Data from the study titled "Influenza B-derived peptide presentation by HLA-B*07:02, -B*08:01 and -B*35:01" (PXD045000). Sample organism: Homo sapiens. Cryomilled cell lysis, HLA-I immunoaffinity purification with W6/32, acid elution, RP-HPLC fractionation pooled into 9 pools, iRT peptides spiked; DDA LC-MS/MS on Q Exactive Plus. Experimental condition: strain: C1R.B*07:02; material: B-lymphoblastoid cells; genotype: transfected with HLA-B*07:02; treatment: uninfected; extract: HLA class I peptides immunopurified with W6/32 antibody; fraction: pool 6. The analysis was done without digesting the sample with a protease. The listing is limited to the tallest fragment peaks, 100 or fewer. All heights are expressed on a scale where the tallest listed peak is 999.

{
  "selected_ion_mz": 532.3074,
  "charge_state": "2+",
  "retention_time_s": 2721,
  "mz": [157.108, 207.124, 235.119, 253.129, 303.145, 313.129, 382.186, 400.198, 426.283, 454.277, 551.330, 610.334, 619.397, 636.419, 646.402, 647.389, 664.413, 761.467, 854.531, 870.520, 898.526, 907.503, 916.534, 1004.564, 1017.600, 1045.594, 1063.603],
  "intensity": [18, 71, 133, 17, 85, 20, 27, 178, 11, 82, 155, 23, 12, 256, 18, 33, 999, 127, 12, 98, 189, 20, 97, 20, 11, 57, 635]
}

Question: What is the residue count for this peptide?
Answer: Number of residues: 9.

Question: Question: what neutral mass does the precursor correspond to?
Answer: A neutral mass of 1062.600 Da follows from (m/z − 1.00728) × 2.

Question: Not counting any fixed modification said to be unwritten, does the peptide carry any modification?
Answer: No modifications to list.

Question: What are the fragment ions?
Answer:
- 303.145: y2
- 400.198: y3
- 610.334: y5
- 907.503: y8
- 454.277: b4
- 551.330: b5
- 664.413: b6
- 761.467: b7
- 898.526: b8
- 382.186: y3-H2O
- 646.402: b6-H2O
- 647.389: b6-NH3
- 426.283: a4
- 636.419: a6
- 1063.603: parent
- 207.124: PH-CO internal
- 235.119: PH internal

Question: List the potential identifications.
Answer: RPSLPLPHF
Est. probability: 99%